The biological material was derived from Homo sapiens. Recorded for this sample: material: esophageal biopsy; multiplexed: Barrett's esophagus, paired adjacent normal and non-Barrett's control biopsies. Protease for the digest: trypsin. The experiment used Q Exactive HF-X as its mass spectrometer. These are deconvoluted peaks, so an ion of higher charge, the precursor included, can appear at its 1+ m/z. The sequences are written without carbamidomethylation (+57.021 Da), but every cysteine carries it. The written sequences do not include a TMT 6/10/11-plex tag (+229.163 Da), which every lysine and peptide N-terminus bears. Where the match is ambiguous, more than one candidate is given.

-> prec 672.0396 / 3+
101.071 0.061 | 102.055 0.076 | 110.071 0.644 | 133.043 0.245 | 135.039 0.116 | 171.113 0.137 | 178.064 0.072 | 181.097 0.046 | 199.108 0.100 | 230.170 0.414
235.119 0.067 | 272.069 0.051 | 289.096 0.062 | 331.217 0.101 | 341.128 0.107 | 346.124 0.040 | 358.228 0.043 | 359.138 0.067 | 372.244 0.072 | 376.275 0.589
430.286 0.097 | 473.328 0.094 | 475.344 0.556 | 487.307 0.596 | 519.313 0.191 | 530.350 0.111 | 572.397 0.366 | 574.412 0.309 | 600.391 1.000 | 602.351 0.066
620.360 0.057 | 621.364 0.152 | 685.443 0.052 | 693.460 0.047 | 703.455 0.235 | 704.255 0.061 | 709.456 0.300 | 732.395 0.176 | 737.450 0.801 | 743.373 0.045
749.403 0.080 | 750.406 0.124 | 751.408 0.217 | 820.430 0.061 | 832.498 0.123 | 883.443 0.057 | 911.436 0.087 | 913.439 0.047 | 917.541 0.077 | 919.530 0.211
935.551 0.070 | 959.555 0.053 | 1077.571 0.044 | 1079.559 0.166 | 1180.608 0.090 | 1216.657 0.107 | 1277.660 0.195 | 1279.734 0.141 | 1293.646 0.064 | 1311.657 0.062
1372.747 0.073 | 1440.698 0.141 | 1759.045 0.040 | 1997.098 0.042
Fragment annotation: 376.275 y1, 475.344 y2, 574.412 y3, 703.455 y4, 832.498 y5, 919.530 y6, 1079.559 y7, 1180.608 y8, 1277.660 y9, 331.217 b1, 430.286 b2, 487.307 b3, 600.391 b4, 737.450 b5, 935.551 b7, 1311.657 b10, 1440.698 b11, 685.443 y4-H2O, 917.541 b7-H2O, 1077.571 b8-H2O, 1293.646 b10-H2O, 572.397 a4, 709.456 a5, 171.113 int. GI, 181.097 int. PT-H2O, 199.108 int. PT, 235.119 int. HP, 341.128 int. PTC-H2O, 346.124 int. SEE, 359.138 int. PTC, 704.255 int. PTCSEE, 102.055 E immonium, 110.071 H immonium, 133.043 C(cam) immonium, 230.170 cleaved tag
Peptide call: TVGIHPTCSEEVVK (0.99)
Mods: only the fixed ones | Formula: C82[13C]8H150N20[15N]2O27S | Theoretical neutral mass: 2013.0971 Da | Error: -0.0 ppm | Explained intensity: 76% | Bond coverage: 13 of 13 | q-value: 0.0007 | Protein: Thioredoxin reductase 2, mitochondrial (TXNRD2, Q9NNW7) | Protein positions: 493-506